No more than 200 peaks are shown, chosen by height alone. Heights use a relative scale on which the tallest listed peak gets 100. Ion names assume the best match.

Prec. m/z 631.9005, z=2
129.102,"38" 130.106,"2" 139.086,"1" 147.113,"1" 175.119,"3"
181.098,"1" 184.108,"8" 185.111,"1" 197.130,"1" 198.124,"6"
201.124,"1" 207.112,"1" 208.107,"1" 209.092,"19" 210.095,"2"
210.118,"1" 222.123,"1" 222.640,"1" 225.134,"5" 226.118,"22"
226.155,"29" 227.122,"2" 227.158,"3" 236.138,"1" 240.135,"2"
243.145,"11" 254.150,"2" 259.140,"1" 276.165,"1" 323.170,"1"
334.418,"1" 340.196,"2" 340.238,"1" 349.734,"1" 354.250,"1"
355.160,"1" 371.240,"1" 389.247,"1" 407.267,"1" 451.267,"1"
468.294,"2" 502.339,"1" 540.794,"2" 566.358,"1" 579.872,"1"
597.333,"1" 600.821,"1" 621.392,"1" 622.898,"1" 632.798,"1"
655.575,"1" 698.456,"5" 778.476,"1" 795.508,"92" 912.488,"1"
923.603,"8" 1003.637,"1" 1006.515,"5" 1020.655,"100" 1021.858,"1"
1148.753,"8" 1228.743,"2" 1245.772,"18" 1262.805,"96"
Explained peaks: y1 +R = 175.119; y2 +T = 276.165; y3 +I = 389.247; y4 +I = 502.339; y6 +PV = 698.456; y6++ = 349.734; y7 +P = 795.508; y8 +K = 923.603; y9 +P = 1020.655; y10 +K = 1148.753; b2 +NK = 243.145; b3 +P = 340.196; b4 +K = 468.294; y2-NH3 = 259.140; y3-H2O = 371.240; y7-NH3 = 778.476; y9-NH3 = 1003.637; b2-H2O = 225.134; b2-NH3 = 226.118; b3-NH3 = 323.170; b4-NH3 = 451.267; parent-H2O++ = 622.898; int PV = 197.130; int KP = 226.155; int KPK = 354.250; int PPVI = 407.267; int PPVIIT = 621.392; b2-NH3 13C = 227.122; int KP 13C = 227.158
Likeliest peptide: NKPKPPVIITR
Est. probability: 99%
Modifications: none
Calculated monoisotopic mass: 1261.7870 Da
Precursor mass error: -0.5 ppm
Cleavages seen: 9 of 10
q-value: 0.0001

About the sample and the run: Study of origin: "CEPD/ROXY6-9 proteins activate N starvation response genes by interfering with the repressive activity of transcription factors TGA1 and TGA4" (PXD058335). In terms of species, the sample is from Arabidopsis thaliana. Experimental condition: strain: Col-0; material: root; treatment: biotin 150 µM, 1 h; extract: streptavidin pull-down of biotinylated proteins. Protease for the digest: trypsin. The measurements were made on Q Exactive HF. Fragments with a clear isotope pattern were recalculated as singly charged ions.